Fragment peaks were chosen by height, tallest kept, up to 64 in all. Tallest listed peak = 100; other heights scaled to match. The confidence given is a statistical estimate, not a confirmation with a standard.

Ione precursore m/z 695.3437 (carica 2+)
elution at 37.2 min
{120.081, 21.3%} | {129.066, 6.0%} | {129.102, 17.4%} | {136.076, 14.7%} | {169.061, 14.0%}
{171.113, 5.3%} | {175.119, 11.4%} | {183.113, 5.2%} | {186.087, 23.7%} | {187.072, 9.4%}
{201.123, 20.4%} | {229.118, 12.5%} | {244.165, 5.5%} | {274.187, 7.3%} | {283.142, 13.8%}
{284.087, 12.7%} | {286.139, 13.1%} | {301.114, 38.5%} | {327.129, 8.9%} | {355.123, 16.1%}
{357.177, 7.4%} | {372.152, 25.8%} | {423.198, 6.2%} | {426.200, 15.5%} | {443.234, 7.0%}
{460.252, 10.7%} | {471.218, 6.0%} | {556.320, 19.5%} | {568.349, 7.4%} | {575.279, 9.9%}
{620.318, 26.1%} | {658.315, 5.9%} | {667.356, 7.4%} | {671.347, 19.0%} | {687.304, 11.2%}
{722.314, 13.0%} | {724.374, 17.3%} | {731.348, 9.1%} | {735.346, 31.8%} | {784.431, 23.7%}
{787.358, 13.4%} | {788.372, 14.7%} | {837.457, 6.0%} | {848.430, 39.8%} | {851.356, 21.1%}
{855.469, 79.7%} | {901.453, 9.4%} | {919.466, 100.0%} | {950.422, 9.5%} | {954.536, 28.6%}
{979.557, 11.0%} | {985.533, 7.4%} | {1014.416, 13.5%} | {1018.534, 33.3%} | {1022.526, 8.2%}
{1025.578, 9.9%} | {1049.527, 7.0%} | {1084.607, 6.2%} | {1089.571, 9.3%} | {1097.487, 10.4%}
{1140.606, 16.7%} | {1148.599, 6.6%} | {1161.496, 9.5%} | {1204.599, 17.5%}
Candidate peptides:
1) GQDAVALDAM(+15.99)NIR (prob. 99%)
PTMs: oxidation on M10
Formula: C56H96N18O21S
Monoisotopic mass: 1388.6718 Da
Error: +0.7 ppm
Matched intensity: 66%
Backbone bonds with an ion: 8 of 12
Source protein: Small nuclear ribonucleoprotein Sm D1 (SMACR_00442, A0A8S8ZUI7)
Position in protein: 49-61
Protein's organism: Sordaria macrospora
Neutral mass: 1388.673 Da
Peak identities:
y1	175.119
y5	620.318
y6	735.346
y7	848.430
y8	919.466
y9	1018.534
y10	1089.571
y11	1204.599
b2	186.087
b3	301.114
b4	372.152
b5	471.218
y5-CH4SO	556.320
y6-CH4SO	671.347
y7-CH4SO	784.431
y8-CH4SO	855.469
y8-H2O	901.453
y9-CH4SO	954.536
y10-CH4SO	1025.578
y11-CH4SO	1140.606
y12-NH3(2+)	658.315
b2-NH3	169.061
b3-NH3	284.087
b4-NH3	355.123
int AV	171.113
int DA	187.072
int LD-CO	201.123
int LD	229.118
int DAV	286.139
int DAVA	357.177

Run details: The biological source of the sample is Sordaria macrospora. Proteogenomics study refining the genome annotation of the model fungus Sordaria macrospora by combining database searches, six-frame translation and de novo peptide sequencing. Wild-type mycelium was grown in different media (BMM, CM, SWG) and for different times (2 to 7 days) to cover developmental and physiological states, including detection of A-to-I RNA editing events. Enzyme: trypsin.